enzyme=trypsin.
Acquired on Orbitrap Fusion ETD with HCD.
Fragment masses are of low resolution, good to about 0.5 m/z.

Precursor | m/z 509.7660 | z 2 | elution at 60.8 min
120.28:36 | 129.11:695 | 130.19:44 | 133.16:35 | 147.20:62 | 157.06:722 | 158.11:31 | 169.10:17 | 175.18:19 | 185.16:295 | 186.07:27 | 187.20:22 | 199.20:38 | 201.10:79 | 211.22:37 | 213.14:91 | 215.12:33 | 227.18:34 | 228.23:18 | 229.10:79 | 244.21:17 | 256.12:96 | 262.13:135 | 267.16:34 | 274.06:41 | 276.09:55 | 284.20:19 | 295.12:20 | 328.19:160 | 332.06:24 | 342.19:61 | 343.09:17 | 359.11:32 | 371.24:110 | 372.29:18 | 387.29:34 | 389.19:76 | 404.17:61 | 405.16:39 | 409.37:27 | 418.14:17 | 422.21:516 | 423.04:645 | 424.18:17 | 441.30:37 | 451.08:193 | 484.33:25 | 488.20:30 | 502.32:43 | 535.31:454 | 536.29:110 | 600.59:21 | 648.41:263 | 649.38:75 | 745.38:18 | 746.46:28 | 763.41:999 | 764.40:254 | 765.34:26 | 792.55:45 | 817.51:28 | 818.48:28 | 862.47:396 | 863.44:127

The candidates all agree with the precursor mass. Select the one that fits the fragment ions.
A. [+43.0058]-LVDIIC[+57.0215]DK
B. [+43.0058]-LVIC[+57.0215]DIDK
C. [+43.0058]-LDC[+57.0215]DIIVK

[+43.0058]-LVDIIC[+57.0215]DK, choice A.

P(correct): 0.85
Labelled peaks: 763.41 = y6; 157.06 = b1; 129.11 = a1; 422.21 = y3; 535.31 = y4; 862.47 = y7; 648.41 = y5; 764.40 = y6 isotope; 262.13 = y2; 863.44 = y7 isotope; 536.29 = y4 isotope; 371.24 = b3; 256.12 = b2; 649.38 = y5 isotope; 147.20 = y1; 404.17 = y3-H2O; 746.46 = y6-NH3; 484.33 = b4; 372.29 = b3 isotope; 745.38 = y6-H2O